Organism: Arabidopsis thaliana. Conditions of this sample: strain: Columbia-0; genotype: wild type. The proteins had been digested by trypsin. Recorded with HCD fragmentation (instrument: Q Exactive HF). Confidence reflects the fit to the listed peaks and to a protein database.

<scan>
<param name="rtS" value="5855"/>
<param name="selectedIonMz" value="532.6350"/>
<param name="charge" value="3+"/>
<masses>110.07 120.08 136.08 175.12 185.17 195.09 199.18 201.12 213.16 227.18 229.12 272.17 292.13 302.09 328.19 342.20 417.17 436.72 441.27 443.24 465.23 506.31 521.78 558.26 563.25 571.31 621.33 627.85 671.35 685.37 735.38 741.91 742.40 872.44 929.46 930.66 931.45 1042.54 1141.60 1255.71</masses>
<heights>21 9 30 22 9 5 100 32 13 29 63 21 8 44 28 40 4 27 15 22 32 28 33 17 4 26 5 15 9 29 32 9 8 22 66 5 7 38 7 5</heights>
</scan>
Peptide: ILDLVLGHNDALFR [99%]
Mods: none | Elemental formula: C73H118N20O20 | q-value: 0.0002 | Observed mass: 1594.883 Da
Fragment ions:
m/z 110.07: H immonium
m/z 120.08: F immonium
m/z 175.12: y1
m/z 185.17: int. LV-CO
m/z 195.09: int. GH
m/z 199.18: a2
m/z 201.12: int. LD-CO
m/z 213.16: int. LV
m/z 227.18: b2
m/z 229.12: int. LD
m/z 328.19: int. DLV
m/z 342.20: b3
m/z 436.72: y7++
m/z 441.27: int. LDLV
m/z 465.23: y8++
m/z 506.31: y4
m/z 521.78: y9++
m/z 571.31: y10++
m/z 621.33: y5
m/z 627.85: y11++
m/z 685.37: y12++
m/z 735.38: y6
m/z 741.91: y13++
m/z 872.44: y7
m/z 929.46: y8
m/z 1042.54: y9
m/z 1141.60: y10